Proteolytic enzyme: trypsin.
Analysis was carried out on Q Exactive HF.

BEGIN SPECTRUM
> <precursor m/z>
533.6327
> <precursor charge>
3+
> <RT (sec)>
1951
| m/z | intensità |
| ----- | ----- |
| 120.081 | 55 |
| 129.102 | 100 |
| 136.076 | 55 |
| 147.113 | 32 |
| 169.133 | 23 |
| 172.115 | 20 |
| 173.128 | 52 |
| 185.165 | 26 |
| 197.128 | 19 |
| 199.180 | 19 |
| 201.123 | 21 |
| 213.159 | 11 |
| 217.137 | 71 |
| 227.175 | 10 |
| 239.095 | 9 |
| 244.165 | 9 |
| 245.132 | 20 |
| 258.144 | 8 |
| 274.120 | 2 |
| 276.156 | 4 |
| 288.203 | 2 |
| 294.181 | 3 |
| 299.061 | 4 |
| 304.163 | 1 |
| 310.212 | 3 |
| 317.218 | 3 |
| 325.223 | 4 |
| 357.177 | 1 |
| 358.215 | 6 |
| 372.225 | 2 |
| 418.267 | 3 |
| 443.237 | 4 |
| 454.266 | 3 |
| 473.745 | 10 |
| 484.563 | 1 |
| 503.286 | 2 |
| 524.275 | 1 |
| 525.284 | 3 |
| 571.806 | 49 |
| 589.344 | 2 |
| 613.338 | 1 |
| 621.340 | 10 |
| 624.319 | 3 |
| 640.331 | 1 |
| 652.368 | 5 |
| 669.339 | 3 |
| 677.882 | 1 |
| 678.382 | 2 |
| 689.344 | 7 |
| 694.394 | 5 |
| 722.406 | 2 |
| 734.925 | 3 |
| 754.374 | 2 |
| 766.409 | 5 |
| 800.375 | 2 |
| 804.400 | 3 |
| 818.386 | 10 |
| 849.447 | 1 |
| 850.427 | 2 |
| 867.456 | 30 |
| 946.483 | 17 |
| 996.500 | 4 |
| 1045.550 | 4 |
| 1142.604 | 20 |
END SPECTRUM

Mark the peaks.
147.11 y1 +K | 276.16 y2 +E | 503.29 y4 +NI | 689.34 y6 +GE | 818.39 y7 +E | 946.48 y8 +K | 473.75 y8 2+ | 1045.55 y9 +V | 1142.60 y10 +P | 571.81 y10 2+ | 621.34 y11 2+ +V | 677.88 y12 2+ +I | 245.13 b2 +MI | 358.22 b3 +I | 129.10 y1-H2O | 258.14 y2-H2O | 800.38 y7-H2O | 217.14 a2 | 310.21 int(IVP) | 325.22 int(PVK) | 357.18 int(ENI) | 454.27 int(PVKE) | 640.33 int(PVKEGE)

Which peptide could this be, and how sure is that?
MIIVPVKEGENIEK, almost certain, 99%